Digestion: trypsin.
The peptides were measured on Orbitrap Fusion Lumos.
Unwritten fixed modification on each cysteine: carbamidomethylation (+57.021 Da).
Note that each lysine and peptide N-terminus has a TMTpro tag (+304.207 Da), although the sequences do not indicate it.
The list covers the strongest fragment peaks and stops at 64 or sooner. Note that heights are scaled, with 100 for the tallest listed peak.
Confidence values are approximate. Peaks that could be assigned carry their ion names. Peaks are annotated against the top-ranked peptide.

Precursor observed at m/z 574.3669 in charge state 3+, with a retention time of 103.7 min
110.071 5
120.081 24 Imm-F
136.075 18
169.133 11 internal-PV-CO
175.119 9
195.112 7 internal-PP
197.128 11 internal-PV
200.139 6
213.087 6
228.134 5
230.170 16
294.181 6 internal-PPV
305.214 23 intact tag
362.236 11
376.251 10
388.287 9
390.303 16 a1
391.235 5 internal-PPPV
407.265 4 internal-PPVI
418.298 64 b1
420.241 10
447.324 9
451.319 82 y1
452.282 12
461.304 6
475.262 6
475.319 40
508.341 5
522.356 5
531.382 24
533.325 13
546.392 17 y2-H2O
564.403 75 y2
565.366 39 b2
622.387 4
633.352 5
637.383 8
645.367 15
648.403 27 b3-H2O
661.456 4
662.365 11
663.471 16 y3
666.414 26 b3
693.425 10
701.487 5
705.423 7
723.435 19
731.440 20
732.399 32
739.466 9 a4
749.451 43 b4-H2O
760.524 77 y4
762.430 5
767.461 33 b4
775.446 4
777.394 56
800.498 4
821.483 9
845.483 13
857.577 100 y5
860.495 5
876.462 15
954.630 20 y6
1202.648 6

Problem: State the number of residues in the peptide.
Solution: Its length is 10 residues.

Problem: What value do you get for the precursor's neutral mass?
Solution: Applying (m/z − 1.00728) × 3 yields 1720.079 Da.

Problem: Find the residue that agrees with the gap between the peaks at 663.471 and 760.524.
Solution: A gap of 97.053 fits proline (P), residue mass 97.053.

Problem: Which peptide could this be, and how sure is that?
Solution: LFTTPPPVIK (confidence 0.99)

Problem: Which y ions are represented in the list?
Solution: y1, y2, y3, y4, y5 and y6.

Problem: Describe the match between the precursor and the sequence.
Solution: Referenced to the computed m/z of 574.3668, the error is +0.3 ppm.

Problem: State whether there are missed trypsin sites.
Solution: Count: 0.